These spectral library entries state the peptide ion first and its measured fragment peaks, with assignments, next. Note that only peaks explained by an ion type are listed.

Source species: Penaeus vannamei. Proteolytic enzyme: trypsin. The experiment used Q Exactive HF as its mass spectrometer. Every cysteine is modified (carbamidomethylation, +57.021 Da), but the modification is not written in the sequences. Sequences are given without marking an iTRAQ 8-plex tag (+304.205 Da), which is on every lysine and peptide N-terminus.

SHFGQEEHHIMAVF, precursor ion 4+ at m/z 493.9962
mz: 104.053 | h: 21 | id: imm M
mz: 110.071 | h: 100 | id: imm H
mz: 166.086 | h: 90 | id: y1
mz: 265.154 | h: 12 | id: y2
mz: 392.242 | h: 9 | id: b1
mz: 465.222 | h: 47 | id: b9(3+)
mz: 502.916 | h: 13 | id: b10(3+)
mz: 529.300 | h: 11 | id: b2
mz: 560.268 | h: 13 | id: b7(2+)
mz: 628.800 | h: 51 | id: b8(2+)
mz: 697.329 | h: 16 | id: b9(2+)
mz: 1119.531 | h: 10 | id: b7
Chance of being right: 0.99

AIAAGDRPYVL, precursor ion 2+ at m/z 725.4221
mz: 136.076 | h: 28 | id: imm Y
mz: 376.246 | h: 100 | id: b1
mz: 489.330 | h: 26 | id: b2
mz: 491.287 | h: 17 | id: y4
mz: 560.372 | h: 13 | id: b3
mz: 610.342 | h: 62 | id: b9(2+)
mz: 647.386 | h: 25 | id: y5
mz: 819.435 | h: 10 | id: y7
mz: 890.469 | h: 17 | id: y8
mz: 961.509 | h: 40 | id: y9
mz: 1074.591 | h: 40 | id: y10
Chance of being right: 0.99